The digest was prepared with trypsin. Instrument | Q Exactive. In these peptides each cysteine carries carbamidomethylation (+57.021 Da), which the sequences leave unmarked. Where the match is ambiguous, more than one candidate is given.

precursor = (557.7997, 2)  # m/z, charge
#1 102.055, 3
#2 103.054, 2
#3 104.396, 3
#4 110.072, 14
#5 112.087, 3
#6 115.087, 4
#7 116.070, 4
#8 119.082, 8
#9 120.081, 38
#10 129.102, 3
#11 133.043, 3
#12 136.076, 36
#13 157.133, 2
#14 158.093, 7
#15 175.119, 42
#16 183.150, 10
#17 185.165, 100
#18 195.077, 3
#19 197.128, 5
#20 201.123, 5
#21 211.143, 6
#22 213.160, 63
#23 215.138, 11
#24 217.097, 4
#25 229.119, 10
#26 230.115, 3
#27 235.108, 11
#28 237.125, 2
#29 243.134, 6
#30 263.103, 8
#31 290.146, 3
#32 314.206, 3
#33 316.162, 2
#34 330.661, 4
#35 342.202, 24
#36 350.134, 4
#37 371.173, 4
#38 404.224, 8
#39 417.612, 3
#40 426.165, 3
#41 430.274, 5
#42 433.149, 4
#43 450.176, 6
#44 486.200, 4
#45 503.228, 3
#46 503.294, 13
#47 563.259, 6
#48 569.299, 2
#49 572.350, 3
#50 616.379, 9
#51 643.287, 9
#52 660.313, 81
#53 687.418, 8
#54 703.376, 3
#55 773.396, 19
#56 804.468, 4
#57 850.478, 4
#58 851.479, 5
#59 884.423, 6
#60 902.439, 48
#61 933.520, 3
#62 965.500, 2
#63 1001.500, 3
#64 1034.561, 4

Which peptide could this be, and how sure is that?
LVELPLCDR - 0.99

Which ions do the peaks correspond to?
175.119 (y1 +R) | 290.146 (y2 +D) | 450.176 (y3 +C) | 563.259 (y4 +L) | 660.313 (y5 +P) | 330.661 (y5++) | 773.396 (y6 +L) | 902.439 (y7 +E) | 1001.500 (y8 +V) | 213.160 (b2 +LV) | 342.202 (b3 +E) | 158.093 (y1-NH3) | 433.149 (y3-NH3) | 643.287 (y5-NH3) | 884.423 (y7-H2O) | 185.165 (a2) | 314.206 (a3) | 183.150 (int LP-CO) | 201.123 (int VE-CO) | 211.143 (int LP) | 215.138 (int EL-CO) | 229.119 (int VE) | 243.134 (int EL) | 371.173 (int PLC) | 486.200 (int PLCD) | 102.055 (imm E) | 112.087 (imm R-NH3) | 133.043 (imm C(cam))
Probable second peptide in the scan: TQSALHTEFGGIAALR [z=3] - 230.115 (b2) | 430.274 (y4) | 804.468 (y8) | 933.520 (y9) | 1034.561 (y10)